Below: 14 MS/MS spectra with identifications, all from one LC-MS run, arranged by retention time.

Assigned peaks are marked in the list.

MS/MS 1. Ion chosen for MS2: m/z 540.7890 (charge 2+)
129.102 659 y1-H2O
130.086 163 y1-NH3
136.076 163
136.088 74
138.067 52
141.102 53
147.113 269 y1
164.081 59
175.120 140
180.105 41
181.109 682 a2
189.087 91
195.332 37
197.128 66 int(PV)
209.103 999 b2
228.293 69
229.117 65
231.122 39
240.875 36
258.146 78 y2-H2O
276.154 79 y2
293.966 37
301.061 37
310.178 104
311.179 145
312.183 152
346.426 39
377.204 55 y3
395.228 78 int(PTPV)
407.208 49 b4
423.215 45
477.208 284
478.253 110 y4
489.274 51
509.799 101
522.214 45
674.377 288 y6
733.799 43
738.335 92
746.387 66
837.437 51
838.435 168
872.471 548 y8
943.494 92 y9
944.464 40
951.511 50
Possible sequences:
#1 HAPTPVTTEK, 0.99

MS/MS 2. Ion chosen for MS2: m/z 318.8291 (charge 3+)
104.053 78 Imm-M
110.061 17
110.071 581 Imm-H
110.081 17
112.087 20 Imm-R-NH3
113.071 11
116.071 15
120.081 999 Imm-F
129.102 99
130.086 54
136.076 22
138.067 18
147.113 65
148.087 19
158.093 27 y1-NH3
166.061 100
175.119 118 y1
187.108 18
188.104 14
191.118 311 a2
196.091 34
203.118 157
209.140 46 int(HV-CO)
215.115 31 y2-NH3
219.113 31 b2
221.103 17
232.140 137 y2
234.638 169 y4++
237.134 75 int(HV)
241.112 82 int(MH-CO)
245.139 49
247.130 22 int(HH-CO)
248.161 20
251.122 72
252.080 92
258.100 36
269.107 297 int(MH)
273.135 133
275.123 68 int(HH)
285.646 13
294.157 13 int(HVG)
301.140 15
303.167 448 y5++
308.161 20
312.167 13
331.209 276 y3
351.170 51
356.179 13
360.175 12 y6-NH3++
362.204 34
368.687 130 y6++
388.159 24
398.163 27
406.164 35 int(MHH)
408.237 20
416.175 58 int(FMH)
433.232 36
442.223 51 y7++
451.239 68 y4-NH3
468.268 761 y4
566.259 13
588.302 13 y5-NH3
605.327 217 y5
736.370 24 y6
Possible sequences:
#1 AFMHHVGR, 0.99

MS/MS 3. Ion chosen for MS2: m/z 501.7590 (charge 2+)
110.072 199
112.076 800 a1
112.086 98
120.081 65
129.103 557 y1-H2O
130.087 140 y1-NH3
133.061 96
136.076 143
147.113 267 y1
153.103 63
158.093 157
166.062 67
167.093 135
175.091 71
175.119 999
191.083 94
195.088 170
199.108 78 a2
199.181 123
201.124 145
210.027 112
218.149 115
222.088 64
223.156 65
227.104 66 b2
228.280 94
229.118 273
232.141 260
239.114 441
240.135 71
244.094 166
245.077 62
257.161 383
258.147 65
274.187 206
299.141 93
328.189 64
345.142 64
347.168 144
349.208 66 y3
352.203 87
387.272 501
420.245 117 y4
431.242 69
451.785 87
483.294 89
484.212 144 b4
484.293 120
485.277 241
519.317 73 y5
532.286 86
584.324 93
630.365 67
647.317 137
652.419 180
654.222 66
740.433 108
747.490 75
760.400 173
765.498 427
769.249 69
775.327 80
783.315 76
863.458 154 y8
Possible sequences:
#1 (ac)-PSQEVATTK, 0.99

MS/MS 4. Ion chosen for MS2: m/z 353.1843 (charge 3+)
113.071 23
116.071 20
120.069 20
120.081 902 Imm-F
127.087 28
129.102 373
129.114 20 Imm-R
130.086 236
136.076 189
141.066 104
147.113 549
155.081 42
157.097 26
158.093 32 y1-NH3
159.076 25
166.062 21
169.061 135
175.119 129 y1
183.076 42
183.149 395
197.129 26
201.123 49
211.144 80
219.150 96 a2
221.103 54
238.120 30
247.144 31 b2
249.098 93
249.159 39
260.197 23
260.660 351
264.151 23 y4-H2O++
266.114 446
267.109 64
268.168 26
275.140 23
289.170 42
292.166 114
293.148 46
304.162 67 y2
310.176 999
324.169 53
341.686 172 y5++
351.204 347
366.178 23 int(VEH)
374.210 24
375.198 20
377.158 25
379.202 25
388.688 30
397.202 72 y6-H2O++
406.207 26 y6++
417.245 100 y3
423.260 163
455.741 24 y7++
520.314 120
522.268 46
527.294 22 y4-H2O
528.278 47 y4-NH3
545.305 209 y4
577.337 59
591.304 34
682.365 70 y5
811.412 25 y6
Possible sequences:
#1 FVEHQIER, 0.99

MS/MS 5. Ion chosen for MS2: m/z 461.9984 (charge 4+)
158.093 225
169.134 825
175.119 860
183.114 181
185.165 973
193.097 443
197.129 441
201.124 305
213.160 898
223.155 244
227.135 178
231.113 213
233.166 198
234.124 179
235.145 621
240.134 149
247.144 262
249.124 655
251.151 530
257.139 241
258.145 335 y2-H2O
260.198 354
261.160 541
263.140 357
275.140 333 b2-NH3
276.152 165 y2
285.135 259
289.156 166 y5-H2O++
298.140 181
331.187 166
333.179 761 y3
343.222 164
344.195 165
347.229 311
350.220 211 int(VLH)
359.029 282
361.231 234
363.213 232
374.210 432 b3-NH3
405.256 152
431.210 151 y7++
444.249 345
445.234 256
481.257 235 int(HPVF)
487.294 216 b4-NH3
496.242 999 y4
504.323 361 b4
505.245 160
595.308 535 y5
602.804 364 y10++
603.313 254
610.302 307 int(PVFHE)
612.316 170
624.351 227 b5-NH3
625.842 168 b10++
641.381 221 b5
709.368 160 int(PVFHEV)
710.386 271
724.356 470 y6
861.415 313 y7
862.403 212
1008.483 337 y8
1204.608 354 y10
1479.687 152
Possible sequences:
#1 KYVLHPVFHEVYGEK, 0.99

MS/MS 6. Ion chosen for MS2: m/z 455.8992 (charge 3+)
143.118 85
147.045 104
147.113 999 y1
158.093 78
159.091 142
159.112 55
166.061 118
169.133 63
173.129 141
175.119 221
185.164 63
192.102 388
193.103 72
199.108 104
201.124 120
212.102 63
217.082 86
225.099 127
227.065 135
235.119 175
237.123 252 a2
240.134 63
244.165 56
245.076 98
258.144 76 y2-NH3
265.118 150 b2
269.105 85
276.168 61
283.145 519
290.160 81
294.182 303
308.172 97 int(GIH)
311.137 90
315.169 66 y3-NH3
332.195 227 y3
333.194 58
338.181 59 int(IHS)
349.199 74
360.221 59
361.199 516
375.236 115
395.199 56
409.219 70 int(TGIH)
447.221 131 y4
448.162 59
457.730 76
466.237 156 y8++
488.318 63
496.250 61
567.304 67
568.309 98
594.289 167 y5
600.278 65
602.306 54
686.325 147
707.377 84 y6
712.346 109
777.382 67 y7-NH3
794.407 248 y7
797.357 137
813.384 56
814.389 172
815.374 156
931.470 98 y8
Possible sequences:
#1 YTGIHSIFDGQK, 0.99

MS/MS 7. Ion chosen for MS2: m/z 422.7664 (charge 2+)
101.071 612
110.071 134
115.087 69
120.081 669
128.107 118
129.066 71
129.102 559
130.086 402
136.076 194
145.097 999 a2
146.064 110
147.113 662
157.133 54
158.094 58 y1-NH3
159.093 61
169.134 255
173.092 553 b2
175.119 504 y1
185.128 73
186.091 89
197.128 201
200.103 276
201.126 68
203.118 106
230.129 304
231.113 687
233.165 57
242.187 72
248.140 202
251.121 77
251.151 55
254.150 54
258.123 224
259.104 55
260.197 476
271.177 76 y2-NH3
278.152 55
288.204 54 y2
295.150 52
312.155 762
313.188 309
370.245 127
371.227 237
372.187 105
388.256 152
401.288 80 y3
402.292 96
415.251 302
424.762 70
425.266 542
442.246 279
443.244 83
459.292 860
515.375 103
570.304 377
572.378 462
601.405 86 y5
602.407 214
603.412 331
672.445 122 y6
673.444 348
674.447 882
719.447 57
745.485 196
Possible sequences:
#1 TAASLILR, 0.85
#2 ATVTALLR, 0.10

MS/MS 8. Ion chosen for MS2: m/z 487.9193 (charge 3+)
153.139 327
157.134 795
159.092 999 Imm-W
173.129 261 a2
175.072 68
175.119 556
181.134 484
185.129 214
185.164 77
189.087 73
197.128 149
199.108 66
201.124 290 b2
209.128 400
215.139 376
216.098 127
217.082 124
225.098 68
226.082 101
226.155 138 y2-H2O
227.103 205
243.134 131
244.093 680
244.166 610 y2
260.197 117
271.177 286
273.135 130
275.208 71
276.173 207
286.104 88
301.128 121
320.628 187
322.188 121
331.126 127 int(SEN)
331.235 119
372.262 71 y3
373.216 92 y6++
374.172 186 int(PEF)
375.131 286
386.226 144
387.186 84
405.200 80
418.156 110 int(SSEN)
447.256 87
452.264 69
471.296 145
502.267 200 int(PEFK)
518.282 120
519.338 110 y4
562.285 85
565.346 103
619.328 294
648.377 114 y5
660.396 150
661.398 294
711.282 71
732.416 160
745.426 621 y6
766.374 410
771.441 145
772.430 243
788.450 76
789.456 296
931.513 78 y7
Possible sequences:
#1 ISSENWPEFKPK, 0.99

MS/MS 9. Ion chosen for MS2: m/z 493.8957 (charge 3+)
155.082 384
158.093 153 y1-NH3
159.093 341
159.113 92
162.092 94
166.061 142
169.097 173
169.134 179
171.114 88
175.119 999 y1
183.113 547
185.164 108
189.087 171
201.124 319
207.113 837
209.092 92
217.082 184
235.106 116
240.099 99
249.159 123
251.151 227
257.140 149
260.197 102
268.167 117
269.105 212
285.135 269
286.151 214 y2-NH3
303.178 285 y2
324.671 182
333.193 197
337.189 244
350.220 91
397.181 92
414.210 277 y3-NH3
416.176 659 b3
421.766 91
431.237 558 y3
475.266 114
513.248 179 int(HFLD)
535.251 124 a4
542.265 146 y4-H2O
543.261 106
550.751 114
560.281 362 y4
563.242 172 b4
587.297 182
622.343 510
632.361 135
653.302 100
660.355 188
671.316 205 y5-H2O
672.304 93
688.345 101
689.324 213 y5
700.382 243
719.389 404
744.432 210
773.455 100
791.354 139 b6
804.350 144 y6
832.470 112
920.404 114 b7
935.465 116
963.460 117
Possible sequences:
#1 FMHFLDEEQQR, 0.99

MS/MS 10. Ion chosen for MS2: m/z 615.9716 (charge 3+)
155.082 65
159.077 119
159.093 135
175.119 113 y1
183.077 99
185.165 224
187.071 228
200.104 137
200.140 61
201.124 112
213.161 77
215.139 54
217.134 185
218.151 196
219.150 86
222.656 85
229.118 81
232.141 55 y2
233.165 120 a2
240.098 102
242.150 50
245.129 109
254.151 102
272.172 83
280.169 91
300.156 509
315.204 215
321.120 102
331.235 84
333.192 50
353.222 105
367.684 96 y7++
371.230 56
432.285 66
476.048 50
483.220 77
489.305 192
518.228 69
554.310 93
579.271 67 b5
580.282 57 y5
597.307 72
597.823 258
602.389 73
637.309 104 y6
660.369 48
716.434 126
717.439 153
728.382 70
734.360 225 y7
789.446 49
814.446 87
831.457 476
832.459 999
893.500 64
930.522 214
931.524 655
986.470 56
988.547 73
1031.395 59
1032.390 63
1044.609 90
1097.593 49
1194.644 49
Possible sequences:
#1 FLSAC(cam)PPPIEPGANYGR, 0.90

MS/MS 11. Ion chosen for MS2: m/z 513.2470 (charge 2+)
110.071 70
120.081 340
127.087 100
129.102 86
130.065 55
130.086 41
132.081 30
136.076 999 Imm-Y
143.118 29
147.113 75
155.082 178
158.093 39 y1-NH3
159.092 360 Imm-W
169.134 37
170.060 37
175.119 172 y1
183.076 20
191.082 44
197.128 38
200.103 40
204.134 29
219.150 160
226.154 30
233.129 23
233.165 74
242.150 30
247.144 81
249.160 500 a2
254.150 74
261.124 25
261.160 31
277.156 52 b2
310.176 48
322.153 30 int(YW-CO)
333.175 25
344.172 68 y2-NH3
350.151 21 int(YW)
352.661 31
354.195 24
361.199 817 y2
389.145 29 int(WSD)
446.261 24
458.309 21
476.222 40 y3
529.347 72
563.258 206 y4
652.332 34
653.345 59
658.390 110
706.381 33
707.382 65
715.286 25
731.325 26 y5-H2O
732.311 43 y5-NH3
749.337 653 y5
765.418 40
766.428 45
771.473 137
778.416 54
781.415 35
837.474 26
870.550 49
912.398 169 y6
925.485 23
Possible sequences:
#1 LYWSDWR, 0.99

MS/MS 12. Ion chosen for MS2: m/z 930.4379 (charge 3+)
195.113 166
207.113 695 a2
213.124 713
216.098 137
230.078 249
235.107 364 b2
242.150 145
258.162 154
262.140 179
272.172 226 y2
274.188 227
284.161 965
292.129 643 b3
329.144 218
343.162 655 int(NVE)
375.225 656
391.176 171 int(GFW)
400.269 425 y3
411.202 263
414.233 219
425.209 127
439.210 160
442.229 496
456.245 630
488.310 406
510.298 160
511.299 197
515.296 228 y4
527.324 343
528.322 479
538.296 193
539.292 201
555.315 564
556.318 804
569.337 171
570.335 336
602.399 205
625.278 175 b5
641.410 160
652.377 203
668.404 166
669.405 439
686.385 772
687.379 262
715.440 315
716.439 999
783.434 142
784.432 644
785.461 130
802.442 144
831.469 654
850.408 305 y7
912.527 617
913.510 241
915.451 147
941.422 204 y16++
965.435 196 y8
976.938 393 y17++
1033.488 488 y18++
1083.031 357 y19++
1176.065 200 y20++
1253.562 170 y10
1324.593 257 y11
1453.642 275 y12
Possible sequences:
#1 SFGFWVLANTNVEAC(cam)KDYGDDKPR, 0.99

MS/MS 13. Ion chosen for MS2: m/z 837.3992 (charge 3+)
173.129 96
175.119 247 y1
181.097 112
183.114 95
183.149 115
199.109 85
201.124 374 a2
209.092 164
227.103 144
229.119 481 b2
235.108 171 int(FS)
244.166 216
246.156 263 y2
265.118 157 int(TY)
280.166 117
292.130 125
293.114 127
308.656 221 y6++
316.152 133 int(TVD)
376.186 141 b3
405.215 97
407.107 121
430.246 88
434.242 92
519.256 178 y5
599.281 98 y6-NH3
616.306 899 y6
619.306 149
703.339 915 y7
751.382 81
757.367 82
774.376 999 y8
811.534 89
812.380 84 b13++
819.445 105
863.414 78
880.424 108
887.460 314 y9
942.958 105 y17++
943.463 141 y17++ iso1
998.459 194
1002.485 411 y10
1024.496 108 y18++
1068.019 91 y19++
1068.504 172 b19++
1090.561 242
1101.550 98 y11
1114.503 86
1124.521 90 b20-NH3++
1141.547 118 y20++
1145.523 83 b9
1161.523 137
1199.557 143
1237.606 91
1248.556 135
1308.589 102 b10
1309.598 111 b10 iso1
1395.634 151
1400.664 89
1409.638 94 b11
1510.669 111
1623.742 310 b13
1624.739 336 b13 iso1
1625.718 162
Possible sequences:
#1 IDFSYFDRTYTVDIASPSGEAR, 0.99

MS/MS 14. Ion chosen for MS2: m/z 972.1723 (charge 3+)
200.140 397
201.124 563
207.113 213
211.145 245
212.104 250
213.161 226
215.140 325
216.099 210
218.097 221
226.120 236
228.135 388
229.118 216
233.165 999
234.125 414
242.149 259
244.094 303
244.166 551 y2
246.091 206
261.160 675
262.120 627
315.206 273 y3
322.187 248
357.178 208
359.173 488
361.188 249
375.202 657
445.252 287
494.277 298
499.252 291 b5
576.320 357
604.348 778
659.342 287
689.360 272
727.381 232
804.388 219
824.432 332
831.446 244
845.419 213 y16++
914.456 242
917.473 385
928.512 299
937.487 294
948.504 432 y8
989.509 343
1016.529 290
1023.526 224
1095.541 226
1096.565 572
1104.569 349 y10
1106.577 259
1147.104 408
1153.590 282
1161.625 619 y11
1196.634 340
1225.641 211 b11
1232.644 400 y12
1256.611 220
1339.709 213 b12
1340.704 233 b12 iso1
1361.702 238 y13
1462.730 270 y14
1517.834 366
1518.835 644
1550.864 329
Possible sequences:
#1 ALQDAIDKIQENITEAGGVFNIQMAPK, 0.90

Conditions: The sample is from Bombyx mori. Proteins were subjected to digestion with trypsin. Fragmentation: HCD; instrument: Orbitrap Exploris 480.